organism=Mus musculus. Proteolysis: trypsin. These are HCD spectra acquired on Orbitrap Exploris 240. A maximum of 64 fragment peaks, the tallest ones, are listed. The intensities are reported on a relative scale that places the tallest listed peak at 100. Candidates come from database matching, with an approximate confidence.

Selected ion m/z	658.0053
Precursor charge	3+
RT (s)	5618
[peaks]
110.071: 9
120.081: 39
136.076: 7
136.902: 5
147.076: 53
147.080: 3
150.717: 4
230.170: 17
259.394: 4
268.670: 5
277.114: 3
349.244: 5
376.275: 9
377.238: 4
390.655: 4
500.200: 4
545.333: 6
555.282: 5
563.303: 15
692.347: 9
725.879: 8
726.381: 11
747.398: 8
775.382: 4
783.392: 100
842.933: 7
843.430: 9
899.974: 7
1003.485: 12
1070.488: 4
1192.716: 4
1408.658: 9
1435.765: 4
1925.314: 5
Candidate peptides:
* [TMT6plex]-FADEFNRLVEDFLQ (99%)
Mods: a TMT 6/10/11-plex tag on the N-terminus; Mass error: -0.0 ppm; Intensity explained: 66%; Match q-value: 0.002; From protein: Serine hydrolase BPHL (Bphl, Q8R164); Location: 278-291; Precursor neutral mass: 1970.994 Da
Fragment ions:
783.39 b11++
147.08 y1
120.08 Imm-F
230.17 tag ion
563.30 b3
726.38 b10++ isotope
692.35 b4
725.88 b10++
349.24 a1
555.28 b7++
377.24 b1